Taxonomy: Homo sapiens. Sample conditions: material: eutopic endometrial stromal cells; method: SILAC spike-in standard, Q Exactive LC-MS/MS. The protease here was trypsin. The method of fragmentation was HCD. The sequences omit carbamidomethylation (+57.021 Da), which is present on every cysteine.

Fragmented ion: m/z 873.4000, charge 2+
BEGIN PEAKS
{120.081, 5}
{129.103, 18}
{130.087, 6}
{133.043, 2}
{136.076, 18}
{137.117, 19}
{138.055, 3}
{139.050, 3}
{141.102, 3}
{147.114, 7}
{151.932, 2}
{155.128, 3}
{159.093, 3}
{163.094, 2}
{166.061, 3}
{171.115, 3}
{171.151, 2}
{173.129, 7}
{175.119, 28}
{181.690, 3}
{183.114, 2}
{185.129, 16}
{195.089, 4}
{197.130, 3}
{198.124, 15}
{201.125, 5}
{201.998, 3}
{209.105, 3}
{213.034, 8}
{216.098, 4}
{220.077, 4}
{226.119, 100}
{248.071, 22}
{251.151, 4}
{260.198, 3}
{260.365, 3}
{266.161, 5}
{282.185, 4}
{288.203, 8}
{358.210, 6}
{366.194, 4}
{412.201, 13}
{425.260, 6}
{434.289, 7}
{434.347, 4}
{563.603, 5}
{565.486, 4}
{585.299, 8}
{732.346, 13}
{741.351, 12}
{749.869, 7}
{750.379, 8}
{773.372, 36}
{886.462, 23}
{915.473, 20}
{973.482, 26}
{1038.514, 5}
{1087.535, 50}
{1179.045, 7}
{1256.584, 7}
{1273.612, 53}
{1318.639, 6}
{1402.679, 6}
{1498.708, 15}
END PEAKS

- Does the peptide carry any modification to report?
  Nope.

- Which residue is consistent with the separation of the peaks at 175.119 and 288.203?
  It works out to 113.084, which fits leucine or isoleucine (L/I) (residue mass 113.084).

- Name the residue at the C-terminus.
  Residue: arginine (R).

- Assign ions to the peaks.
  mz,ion
175.12,y1
288.20,y2
425.26,y3
585.30,y4
773.37,y6
886.46,y7
973.48,y8
1087.54,y9
1273.61,y10
1498.71,y12
749.87,y12 2+
248.07,b2
1256.58,y10-NH3
741.35,y12-NH3 2+
220.08,a2
173.13,internal SL-CO
183.11,internal SL-H2O
198.12,internal PQ-CO
201.13,internal SL
226.12,internal PQ
251.15,internal HI
412.20,internal PQW
133.04,imm C(cam)
159.09,imm W

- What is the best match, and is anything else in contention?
  SCPQWNSLSTCHIR (0.99)